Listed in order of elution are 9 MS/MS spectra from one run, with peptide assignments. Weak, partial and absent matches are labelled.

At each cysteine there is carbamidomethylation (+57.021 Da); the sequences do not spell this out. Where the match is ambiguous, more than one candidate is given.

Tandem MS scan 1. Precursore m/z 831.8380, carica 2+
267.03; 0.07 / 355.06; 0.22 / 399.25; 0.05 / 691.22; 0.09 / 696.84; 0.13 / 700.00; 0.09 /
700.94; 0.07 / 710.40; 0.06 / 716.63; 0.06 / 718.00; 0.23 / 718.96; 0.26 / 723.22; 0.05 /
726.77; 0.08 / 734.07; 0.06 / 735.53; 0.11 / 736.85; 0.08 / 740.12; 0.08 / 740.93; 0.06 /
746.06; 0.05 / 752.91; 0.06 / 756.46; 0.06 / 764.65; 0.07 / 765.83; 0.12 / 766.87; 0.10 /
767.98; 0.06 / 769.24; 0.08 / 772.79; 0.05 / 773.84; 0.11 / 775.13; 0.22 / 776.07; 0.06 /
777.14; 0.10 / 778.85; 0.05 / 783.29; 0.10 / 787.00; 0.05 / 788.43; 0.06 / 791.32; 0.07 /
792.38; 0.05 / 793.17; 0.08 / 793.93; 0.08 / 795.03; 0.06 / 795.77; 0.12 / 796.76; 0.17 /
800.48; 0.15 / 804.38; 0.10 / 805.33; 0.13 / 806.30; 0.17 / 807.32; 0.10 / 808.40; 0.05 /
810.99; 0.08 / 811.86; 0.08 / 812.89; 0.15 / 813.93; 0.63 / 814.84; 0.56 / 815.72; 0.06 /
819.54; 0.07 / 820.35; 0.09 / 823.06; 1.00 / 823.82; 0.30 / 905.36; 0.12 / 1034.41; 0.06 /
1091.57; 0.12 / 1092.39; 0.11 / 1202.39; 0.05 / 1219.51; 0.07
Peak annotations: 399.25 y3 | 691.22 y5 | 710.40 y12++ | 788.43 y6-H2O | 806.30 y6 | 807.32 y6 M+1 | 823.06 precursor-H2O++ | 905.36 y7 | 1034.41 y8 | 1091.57 y9 | 1202.39 y10-NH3 | 1219.51 y10
Interpretation: ENAEQGEVDM(+31.99)ESHR
Match probability: 0.90

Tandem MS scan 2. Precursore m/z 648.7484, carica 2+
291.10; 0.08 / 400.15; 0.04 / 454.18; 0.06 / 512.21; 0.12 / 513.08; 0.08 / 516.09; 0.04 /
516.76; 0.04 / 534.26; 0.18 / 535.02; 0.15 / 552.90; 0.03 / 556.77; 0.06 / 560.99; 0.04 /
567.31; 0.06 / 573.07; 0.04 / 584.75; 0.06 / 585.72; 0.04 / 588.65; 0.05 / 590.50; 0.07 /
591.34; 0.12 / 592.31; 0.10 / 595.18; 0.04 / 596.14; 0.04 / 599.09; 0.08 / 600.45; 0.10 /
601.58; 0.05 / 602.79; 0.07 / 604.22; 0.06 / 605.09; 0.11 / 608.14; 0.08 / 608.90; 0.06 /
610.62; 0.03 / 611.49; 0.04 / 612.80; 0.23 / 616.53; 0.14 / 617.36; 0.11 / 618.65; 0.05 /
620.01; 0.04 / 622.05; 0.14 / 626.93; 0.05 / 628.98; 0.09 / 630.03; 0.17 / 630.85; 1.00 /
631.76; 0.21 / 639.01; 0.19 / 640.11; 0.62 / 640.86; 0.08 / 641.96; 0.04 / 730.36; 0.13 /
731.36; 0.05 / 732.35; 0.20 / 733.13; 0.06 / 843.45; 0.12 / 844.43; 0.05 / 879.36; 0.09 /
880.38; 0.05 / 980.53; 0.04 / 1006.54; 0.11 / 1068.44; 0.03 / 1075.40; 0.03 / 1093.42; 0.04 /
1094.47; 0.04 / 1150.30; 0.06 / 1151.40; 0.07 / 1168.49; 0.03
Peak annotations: 400.15 b4-H2O | 512.21 y4 | 534.26 y9++ | 591.34 y10++ | 604.22 b6-H2O | 605.09 b6-NH3 | 622.05 b6 | 640.11 precursor-H2O++ | 732.35 y6 | 879.36 y7 | 880.38 y7 M+1 | 980.53 y8 | 1150.30 b10
Interpretation: DNSTM(+15.99)GYM(+31.99)MAK
Match probability: 0.55
Competing matches: DNSTM(+15.99)GYMM(+31.99)AK, probability 0.35
The site of the modification is ambiguous.

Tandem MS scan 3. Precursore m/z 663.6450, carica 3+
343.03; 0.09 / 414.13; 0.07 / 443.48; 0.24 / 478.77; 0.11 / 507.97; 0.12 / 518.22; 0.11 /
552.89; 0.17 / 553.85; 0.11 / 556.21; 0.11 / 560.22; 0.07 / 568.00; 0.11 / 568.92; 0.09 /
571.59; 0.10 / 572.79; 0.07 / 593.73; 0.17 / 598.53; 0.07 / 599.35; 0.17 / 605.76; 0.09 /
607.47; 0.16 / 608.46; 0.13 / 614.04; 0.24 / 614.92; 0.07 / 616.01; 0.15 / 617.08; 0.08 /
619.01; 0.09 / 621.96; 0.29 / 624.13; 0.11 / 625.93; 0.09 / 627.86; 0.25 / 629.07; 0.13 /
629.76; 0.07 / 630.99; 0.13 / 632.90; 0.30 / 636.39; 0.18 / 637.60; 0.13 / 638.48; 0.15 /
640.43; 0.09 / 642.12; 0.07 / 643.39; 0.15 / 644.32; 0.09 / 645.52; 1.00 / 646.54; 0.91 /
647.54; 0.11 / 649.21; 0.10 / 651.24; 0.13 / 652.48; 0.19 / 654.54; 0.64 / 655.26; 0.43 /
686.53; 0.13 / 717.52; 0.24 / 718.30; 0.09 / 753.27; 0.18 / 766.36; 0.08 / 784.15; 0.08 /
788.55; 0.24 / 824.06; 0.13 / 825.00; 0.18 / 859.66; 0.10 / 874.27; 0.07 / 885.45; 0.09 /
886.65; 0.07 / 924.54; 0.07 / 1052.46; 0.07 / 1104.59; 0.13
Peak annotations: 414.13 b5 | 443.48 y9++ or y4-NH3 | 552.89 b13++ | 632.90 y13++ | 717.52 y7 or y15++ | 753.27 y16++ | 788.55 y8 or y17++ | 824.06 y18++ | 859.66 y19++ | 885.45 y9 | 1104.59 b13
Interpretation: AAEAAAAPAESAAPAAGEEPSK and a sodium ion in place of a proton (+21.982 Da), position not fixed by the fragments
Match probability: 0.90

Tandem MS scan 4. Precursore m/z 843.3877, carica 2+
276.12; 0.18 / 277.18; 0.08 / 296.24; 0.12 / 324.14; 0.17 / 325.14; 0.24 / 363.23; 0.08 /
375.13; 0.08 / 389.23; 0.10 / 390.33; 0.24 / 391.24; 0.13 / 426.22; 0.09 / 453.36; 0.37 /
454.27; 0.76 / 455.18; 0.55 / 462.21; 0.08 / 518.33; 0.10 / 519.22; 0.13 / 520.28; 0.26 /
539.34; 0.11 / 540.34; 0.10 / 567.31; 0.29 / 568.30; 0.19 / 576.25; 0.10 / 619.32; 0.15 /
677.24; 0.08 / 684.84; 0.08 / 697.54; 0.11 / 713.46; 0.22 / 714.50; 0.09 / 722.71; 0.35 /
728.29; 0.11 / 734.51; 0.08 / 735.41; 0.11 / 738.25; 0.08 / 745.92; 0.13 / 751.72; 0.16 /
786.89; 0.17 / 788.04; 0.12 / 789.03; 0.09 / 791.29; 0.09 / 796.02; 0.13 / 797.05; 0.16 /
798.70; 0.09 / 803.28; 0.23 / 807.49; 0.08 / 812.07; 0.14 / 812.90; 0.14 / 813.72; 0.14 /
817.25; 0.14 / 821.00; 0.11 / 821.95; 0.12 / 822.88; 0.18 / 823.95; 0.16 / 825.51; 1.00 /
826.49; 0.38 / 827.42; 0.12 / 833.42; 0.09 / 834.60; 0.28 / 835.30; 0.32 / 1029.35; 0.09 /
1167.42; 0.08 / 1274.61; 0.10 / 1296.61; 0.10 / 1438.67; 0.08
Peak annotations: 363.23 y3 | 390.33 b3 | 462.21 y4 | 519.22 b4 | 576.25 y5 | 677.24 y6 | 722.71 y12++ | 734.51 y7 | 786.89 y13++ | 833.42 b6-H2O | 834.60 precursor-H2O++ | 835.30 y8 | 1167.42 y10 | 1296.61 y11 | 1438.67 b12
Interpretation: IEFEW(+31.99)NTGTNVDTK
Match probability: 0.90

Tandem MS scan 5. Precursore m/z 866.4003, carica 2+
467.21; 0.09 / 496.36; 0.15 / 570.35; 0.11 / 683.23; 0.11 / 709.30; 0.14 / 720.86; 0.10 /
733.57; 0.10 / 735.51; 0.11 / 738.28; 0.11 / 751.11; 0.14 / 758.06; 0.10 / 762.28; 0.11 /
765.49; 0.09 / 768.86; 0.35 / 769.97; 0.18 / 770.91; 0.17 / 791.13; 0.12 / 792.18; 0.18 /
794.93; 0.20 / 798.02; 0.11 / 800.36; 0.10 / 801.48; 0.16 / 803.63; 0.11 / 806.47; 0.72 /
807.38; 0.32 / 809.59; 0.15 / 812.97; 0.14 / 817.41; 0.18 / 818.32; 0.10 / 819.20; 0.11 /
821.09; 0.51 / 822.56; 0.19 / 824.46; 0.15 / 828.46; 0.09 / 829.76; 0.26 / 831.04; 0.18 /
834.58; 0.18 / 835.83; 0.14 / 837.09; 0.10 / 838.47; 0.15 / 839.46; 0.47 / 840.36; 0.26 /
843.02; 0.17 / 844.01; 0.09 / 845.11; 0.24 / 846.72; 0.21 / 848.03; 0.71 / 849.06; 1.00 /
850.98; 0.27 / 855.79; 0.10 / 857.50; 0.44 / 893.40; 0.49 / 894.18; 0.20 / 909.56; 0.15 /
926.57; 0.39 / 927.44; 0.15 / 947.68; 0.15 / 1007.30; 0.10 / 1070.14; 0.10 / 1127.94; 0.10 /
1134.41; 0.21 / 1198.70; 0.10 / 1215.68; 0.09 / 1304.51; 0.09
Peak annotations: 467.21 b5-H2O | 570.35 a6 | 709.30 y6 | 806.47 y7 | 807.38 y7 M+1 | 822.56 b8-NH3 | 839.46 b8 | 840.36 b8 M+1 | 857.50 precursor-H2O++ | 893.40 y8 | 909.56 b9-NH3 | 926.57 b9 | 927.44 b9 M+1 | 1134.41 y10 | 1304.51 y12
Interpretation: VVDNGLQLSPEDDETT
Match probability: 0.75

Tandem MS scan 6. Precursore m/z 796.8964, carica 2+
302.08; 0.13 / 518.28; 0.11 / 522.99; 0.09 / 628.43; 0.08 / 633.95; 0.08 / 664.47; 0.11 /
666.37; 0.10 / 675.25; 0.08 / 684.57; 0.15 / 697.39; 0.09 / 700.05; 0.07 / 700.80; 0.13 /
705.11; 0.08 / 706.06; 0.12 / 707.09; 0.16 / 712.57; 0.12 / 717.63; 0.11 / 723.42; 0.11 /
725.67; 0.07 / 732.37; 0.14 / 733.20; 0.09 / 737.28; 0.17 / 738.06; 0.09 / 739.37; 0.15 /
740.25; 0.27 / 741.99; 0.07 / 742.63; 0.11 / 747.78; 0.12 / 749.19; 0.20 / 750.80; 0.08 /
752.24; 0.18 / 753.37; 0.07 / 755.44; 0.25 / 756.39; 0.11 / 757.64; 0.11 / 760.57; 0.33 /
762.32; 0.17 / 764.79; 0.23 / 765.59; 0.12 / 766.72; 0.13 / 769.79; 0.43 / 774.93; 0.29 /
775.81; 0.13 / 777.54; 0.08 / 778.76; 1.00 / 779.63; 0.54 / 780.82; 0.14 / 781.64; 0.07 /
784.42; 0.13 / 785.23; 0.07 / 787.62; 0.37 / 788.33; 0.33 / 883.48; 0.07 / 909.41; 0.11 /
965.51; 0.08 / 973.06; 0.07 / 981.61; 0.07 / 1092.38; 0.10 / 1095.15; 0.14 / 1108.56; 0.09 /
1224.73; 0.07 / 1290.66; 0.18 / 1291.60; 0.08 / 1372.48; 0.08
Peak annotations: 666.37 y6 or b6-H2O | 684.57 b6 | 787.62 precursor-H2O++ | 909.41 y8 or b8-H2O | 1290.66 b11 | 1291.60 b11 M+1
Interpretation: DQVELVENM(+31.99)VTVGK
Match probability: 0.35

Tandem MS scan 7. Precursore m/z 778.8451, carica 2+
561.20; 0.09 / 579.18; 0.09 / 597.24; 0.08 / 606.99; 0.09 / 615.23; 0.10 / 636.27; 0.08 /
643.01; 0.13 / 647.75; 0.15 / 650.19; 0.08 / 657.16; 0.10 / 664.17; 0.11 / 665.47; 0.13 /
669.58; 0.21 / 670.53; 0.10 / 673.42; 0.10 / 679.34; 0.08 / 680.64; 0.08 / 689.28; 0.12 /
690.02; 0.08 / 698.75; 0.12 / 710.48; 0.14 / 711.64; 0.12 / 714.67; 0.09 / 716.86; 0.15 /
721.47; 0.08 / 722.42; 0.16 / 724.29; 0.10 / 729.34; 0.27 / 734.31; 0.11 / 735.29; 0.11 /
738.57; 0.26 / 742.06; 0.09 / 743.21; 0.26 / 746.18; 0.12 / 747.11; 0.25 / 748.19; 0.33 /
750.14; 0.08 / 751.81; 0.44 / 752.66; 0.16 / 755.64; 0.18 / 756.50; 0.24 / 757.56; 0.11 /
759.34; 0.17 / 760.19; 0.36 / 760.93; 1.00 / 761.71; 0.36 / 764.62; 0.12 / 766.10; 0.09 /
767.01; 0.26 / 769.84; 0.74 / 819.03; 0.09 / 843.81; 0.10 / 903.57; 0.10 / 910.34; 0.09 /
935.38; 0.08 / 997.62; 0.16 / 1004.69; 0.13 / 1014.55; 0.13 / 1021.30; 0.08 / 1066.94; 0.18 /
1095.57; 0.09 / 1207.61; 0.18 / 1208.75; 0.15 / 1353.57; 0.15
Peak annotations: 680.64 y6 | 721.47 y13++ | 769.84 precursor-H2O++ | 910.34 y8 | 997.62 y9 | 1207.61 y11 | 1208.75 y11 M+1 | 1353.57 b12
Interpretation: DM(+15.99)SPLSETEM(+31.99)ALGK
Match probability: 0.35

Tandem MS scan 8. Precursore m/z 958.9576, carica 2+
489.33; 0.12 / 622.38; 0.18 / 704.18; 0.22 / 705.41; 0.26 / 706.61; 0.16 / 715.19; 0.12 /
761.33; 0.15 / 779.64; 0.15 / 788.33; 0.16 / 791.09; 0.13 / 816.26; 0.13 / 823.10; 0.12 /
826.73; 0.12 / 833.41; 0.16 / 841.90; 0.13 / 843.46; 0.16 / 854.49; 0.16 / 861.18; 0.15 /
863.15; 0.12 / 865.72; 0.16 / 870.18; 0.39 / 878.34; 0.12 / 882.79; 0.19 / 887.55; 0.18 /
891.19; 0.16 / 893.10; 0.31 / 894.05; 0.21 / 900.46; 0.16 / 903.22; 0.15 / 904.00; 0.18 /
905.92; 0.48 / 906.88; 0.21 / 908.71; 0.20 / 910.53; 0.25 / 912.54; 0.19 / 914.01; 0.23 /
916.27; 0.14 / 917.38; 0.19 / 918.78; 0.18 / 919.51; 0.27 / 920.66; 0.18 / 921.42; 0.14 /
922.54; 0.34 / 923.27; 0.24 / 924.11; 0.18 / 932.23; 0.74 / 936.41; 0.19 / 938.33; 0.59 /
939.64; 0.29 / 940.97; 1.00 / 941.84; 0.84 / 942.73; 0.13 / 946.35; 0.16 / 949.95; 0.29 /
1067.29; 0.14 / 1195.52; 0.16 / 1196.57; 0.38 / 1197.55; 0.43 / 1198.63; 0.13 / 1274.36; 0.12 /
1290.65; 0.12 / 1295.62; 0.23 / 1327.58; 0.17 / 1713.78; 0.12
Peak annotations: no ion series assigned
Interpretation: not identified

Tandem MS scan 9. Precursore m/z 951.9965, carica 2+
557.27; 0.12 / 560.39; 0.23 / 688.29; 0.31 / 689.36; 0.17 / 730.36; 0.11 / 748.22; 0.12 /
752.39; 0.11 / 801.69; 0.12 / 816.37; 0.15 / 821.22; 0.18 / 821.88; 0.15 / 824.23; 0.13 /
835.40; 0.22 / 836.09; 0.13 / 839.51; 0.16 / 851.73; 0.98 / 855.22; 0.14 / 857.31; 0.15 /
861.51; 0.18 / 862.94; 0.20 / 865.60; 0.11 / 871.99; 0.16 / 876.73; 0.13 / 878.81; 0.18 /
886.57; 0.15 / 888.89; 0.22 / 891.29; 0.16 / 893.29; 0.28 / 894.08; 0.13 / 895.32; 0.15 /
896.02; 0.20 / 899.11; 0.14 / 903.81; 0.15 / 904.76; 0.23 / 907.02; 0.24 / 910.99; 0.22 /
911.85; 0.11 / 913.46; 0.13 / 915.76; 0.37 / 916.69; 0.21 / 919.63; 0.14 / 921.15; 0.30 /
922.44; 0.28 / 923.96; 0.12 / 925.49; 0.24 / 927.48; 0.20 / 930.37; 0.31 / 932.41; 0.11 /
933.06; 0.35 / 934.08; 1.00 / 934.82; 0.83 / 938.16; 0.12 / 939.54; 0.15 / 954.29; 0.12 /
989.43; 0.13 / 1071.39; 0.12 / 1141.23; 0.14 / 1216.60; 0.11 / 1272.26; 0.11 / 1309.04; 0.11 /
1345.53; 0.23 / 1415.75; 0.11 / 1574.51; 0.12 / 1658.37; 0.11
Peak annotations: 560.39 y5 | 688.29 y6 | 689.36 y6 M+1 | 801.69 y7 | 915.76 y8 | 916.69 y8 M+1
Interpretation: ILLELDM(+31.99)QNIQDNLAK
Match probability: 0.40
Competing matches: LEGTSSIGPAGPARAEPHR, probability 0.15
More than one sequence is compatible with the scan.

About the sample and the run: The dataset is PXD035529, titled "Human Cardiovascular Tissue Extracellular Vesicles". Tissue enzymatic digestion, serial (ultra)centrifugation, iodixanol density-gradient EV isolation; peptides on Easy-nLC1000 with C18 trap and EASY-Spray column, 90 min gradient, Orbitrap Fusion Lumos, CID ion-trap MS/MS, iodixanol mass excluded. Sample conditions: organism: Homo sapiens; material: aortic valve tissue extracellular vesicles. The peptides result from digestion with trypsin. Spectra were acquired by CID fragmentation; the instrument was Orbitrap Fusion Lumos. The fragment scans are low resolution (about ±0.5 m/z).